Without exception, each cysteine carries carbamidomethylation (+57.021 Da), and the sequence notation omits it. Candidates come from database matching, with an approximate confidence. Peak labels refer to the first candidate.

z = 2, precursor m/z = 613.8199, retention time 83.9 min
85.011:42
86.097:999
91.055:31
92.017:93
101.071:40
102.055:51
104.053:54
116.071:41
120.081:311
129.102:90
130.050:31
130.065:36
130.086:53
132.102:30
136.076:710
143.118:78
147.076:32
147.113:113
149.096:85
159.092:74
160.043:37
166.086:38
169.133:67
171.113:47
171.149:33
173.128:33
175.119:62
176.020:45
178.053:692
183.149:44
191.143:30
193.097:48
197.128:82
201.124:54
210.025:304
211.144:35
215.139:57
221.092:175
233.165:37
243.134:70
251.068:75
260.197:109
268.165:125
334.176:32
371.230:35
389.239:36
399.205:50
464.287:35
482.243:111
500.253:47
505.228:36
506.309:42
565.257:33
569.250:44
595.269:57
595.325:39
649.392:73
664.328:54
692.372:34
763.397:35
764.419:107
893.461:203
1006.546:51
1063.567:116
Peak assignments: 86.097 [Imm-L/I], 136.076 [Imm-Y], 120.081 [Imm-F], 893.461 [y7], 221.092 [b2], 1063.567 [y9], 147.113 [y1], 260.197 [y2], 764.419 [y6], 129.102 [y1-H2O], 143.118 [internal-GI-CO], 649.392 [y5], 243.134 [internal-IE], 215.139 [internal-IE-CO], 130.086 [y1-NH3], 1006.546 [y8], 102.055 [Imm-E], 193.097 [a2], 171.113 [internal-GI], 389.239 [y3], 505.228 [internal-IEDF], 371.230 [y3-H2O], 334.176 [b3]
Candidates, best first: {"YGIEDFLELK": "99%"}
Modifications: none
Calculated monoisotopic mass: 1225.6231 Da
Intensity explained: 55%
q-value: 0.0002
Species: Porites lobata

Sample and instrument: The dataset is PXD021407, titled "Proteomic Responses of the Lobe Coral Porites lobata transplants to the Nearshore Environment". The sample was sourced from Porites lobata. Recorded for this sample: material: coral fragment; extract: host S9 post-mitochondrial protein fraction, tryptic digest. The proteins had been digested by trypsin. How were the spectra acquired? On Q Exactive, using HCD.